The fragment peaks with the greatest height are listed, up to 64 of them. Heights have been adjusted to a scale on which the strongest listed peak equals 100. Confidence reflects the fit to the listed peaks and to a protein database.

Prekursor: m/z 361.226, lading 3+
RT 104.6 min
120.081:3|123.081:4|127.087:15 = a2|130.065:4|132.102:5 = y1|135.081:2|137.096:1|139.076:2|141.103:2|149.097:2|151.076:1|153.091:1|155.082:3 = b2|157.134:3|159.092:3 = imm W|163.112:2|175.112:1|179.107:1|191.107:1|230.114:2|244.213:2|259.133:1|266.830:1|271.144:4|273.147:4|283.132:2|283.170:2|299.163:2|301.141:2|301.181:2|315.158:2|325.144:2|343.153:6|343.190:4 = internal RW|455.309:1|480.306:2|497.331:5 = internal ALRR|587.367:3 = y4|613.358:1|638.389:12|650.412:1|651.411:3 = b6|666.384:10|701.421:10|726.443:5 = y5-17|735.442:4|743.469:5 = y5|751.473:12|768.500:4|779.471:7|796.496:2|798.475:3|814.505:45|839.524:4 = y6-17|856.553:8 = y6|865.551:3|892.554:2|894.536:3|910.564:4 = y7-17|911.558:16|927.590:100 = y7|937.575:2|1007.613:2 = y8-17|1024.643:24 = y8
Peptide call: GPALRRWLL
Reliability: 0.99
PTMs: none | Calculated monoisotopic mass: 1080.6556 Da | Explained intensity: 48% | Bonds covered: 7 of 8 | From protein: Collagen alpha-2(IV) chain (COL4A2, P08572) | Protein positions: 10-18 | Protein's organism: Homo sapiens | Neutral mass: 1080.656 Da

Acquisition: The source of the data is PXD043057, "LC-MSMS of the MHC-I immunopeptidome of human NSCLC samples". organism=Homo sapiens. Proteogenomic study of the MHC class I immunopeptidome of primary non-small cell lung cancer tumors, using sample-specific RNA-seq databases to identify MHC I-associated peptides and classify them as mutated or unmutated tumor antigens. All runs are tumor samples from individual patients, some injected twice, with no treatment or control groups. Experimental condition: material: lung tumor tissue; clinical group: non-small cell lung carcinoma; extract: MHC class I immunoprecipitation (W6/32), eluted peptides. Digestion protocol: none (no protease). The instrument in this experiment was orbitrap.